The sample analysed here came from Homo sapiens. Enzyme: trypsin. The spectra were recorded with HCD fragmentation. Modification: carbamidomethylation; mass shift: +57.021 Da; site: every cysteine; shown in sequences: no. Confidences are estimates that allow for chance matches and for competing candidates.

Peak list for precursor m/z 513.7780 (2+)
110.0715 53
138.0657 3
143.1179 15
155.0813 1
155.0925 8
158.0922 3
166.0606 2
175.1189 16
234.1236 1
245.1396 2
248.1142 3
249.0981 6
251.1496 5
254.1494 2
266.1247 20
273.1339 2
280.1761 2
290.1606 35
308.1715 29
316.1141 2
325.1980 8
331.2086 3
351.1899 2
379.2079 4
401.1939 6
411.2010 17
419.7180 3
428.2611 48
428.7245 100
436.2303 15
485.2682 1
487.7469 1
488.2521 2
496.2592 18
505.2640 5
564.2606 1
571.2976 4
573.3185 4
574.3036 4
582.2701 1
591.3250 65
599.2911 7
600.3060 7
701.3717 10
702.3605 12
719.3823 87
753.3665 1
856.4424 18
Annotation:
175.12 y1
331.21 y3
428.26 y4
591.33 y5
719.38 y6
856.44 y7
428.72 y7 2+
485.27 y8 2+
308.17 b3
436.23 b4
599.29 b5
753.37 b7
158.09 y1-NH3
574.30 y5-NH3
702.36 y6-NH3
290.16 b3-H2O
582.27 b5-NH3
143.12 a2
280.18 a3
571.30 a5
505.26 p-NH3 2+
155.08 int(PG)
251.15 int(IH)
254.15 int(PGV)
266.12 int(HQ)
379.21 int(IHQ)
110.07 H immonium
Leading candidate: GIHQYPGVR [very high, 99%]
Modifications: none
Explained intensity: 84%
Cleavages seen: 8 of 8
Measured neutral mass: 1025.541 Da